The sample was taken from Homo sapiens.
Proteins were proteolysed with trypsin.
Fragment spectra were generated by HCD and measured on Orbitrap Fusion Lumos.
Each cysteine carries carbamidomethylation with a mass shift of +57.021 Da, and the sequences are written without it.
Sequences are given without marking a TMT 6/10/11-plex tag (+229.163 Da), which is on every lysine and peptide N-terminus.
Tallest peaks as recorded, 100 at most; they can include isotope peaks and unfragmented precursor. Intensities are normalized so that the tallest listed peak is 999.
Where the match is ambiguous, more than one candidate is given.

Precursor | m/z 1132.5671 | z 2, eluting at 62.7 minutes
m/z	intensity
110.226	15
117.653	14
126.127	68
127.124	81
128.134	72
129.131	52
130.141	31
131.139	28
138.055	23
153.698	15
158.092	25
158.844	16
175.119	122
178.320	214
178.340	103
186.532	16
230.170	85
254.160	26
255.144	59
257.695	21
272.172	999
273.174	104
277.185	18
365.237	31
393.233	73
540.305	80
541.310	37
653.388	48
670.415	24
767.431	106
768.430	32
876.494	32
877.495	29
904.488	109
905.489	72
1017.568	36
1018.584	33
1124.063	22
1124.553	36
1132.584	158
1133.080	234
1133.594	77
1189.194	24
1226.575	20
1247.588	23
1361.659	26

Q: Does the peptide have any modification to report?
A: Modifications to report: none.

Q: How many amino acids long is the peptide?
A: Number of residues: 16.

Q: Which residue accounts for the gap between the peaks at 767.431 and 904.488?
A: The interval measures 137.057 and matches histidine (H), residue mass 137.059.

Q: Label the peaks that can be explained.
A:
y1	175.119
y2	272.172
b1	393.233
b2	540.305
b3	653.388
b4	767.431
b5	904.488
b6	1017.568
y1-NH3	158.092
y2-H2O	254.160
y2-NH3	255.144
a1	365.237
a5	876.494
precursor-NH3++	1124.063
tag ion	230.170
tag reporter	126.127
tag reporter	127.124
tag reporter	128.134
tag reporter	129.131
tag reporter	130.141
tag reporter	131.139
y2 M+1	273.174
b2 M+1	541.310
b4 M+1	768.430
a5 M+1	877.495
b5 M+1	905.489

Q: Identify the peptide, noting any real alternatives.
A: YFLNHIDQTTTWQDPR
How sure: high, 99%

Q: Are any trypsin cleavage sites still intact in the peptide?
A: Count: 0.

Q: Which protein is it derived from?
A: Transcriptional coactivator YAP1 (YAP1, P46937), residues 188 to 203.